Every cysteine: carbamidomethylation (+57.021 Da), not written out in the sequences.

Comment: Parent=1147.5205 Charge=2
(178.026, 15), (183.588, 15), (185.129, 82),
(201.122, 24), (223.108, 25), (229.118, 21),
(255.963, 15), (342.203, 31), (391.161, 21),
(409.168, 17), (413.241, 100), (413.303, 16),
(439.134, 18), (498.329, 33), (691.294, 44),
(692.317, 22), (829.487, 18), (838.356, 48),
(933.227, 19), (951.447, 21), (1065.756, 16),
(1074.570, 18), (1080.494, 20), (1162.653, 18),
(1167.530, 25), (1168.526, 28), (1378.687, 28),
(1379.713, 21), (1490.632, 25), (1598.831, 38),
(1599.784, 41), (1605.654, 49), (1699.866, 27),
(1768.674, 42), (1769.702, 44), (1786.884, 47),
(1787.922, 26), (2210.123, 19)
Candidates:
1. ALIDIYDCYSELFNEDEGK: very strong
Elemental formula: C101H148N22O37S
Theoretical neutral mass: 2293.0096 Da
Error: +7.3 ppm
Cleavages seen: 10 of 18
Specificity: one end was not made by the enzyme
Fragment matches: 413.241 [b4] | 185.129 [b2] | 1605.654 [y13] | 838.356 [y7] | 691.294 [y6] | 1768.674 [y14] | 342.203 [internal LID] | 1168.526 [y10+i] | 1490.632 [y12] | 1167.530 [y10] | 951.447 [y8] | 391.161 [internal FNE] | 1080.494 [y9] | 439.134 [internal YDC]

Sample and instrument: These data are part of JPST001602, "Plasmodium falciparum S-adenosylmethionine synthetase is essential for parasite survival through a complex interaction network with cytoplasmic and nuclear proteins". The proteins had been digested by trypsin. Fragment ions were generated by HCD.